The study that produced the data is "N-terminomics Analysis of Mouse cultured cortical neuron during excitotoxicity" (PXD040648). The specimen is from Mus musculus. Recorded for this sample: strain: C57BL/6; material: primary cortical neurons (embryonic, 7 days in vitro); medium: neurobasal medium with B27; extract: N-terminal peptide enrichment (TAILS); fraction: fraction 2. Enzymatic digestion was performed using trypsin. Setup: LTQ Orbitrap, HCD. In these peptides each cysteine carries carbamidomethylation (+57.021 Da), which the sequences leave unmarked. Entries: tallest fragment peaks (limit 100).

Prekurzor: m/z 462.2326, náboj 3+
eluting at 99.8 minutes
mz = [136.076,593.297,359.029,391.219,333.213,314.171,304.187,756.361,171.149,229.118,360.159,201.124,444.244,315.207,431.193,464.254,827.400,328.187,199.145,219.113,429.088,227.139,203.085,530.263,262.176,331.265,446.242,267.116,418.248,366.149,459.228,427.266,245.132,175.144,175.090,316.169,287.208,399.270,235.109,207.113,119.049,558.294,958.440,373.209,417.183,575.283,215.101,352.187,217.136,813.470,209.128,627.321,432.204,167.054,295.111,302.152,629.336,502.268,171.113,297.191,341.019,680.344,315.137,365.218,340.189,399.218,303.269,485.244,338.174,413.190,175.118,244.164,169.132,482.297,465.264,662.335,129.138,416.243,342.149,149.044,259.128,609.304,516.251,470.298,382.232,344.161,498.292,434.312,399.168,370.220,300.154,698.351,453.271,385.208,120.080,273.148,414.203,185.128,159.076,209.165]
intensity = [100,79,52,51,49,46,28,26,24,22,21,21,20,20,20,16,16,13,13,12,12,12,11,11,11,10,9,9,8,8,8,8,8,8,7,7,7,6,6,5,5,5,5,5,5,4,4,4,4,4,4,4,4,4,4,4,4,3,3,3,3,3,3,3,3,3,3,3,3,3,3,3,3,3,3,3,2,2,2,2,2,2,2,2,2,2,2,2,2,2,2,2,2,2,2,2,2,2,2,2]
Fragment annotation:
304.187 → y2
391.219 → y3
593.297 → y5
756.361 → y6
827.400 → y7
414.203 → y7(2+)
958.440 → y8
199.145 → b2
314.171 → b3
558.294 → b5
629.336 → b6
373.209 → y3-18
444.244 → y4-18
575.283 → y5-18
171.149 → a2
159.076 → int AS
175.090 → int MA-28
201.124 → int DL-28
203.085 → int MA
207.113 → int AY-28
215.101 → int VD
217.136 → int LM-28
229.118 → int DL
235.109 → int AY
245.132 → int LM
267.116 → int YM-28
295.111 → int YM
316.169 → int LMA
328.187 → int VDL
360.159 → int DLM
366.149 → int MAY
431.193 → int DLMA
459.228 → int VDLM
136.076 → imm(Y)
Suggested sequence: VVDLMAYMASK(me)E(me) [probable]
Mods: methylation on K11 and methylation on E12
Molecular formula: C61H101N13O19S2
Monoisotopic mass: 1383.6778 Da
Error: -1.3 ppm
Explained intensity: 61%
Backbone bonds with an ion: 8 of 11
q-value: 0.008
Residues the ladder does not order: M8-A9, K11-E12